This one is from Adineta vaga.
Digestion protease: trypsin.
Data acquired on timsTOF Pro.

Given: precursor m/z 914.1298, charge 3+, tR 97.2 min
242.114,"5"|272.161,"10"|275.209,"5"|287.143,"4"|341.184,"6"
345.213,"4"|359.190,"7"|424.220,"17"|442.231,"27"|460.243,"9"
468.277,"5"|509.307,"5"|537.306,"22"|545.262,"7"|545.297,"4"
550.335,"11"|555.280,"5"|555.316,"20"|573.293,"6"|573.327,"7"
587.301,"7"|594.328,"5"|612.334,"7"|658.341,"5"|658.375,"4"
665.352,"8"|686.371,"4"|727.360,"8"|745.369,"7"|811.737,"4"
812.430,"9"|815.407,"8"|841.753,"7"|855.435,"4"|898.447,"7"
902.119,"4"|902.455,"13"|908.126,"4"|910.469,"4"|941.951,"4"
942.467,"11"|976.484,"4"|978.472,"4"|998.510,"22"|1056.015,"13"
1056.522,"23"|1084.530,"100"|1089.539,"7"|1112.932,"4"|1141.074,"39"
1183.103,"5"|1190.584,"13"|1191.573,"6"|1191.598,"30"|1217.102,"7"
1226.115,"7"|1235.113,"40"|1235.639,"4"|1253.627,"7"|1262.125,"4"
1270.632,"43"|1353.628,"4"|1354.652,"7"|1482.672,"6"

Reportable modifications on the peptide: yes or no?
No modifications to list.

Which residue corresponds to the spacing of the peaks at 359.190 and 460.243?
They sit 101.053 apart, and that matches threonine (T) (residue mass 101.048).

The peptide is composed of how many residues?
It contains 24 residues.

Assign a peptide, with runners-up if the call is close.
- SIASTIGNLSSLLEYTDYFDQFKK | high, 99%

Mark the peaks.
272.16 [b3], 275.21 [y2], 341.18 [b4-H2O], 359.19 [b4], 442.23 [b5-H2O], 460.24 [b5], 550.34 [y4], 555.32 [b6-H2O], 573.33 [b6], 612.33 [b7-H2O], 665.35 [y5], 727.36 [b8-NH3], 812.43 [y6], 855.44 [y13²⁺], 908.13 [precursor-H2O³⁺], 942.47 [y15²⁺], 1056.02 [y17²⁺], 1056.52 [y17²⁺+i], 1084.53 [y18²⁺], 1141.07 [y19²⁺], 1183.10 [y20-NH3²⁺], 1191.57 [y9], 1191.60 [y20²⁺], 1226.12 [y21-H2O²⁺], 1235.11 [y21²⁺], 1262.13 [y22-NH3²⁺], 1270.63 [y22²⁺], 1354.65 [y10]

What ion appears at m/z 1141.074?
Identity of m/z 1141.074: y19²⁺ - the last 19 residues (IGNLSSLLEYTDYFDQFKK), charge 2+.